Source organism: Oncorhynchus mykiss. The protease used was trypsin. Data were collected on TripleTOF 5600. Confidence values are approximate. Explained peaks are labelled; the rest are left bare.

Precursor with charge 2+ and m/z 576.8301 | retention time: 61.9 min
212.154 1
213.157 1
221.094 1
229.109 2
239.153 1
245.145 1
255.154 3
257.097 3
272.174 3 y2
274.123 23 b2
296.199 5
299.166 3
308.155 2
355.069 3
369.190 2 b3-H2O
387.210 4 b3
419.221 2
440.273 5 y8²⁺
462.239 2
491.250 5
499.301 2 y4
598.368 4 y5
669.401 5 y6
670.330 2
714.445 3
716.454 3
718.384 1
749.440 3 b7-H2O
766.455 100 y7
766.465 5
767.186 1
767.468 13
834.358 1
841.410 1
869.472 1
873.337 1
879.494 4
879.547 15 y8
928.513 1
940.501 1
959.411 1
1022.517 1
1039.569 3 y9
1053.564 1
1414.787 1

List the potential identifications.
LC(+57.02)LPAVLNPR
Reliability: high

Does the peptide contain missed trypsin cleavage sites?
None were missed.

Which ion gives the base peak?
That peak, m/z 766.455, is y7: the last 7 residues (PAVLNPR), charge 1+.

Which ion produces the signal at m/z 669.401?
It is y6 at m/z 669.401: the last 6 residues (AVLNPR), charge 1+.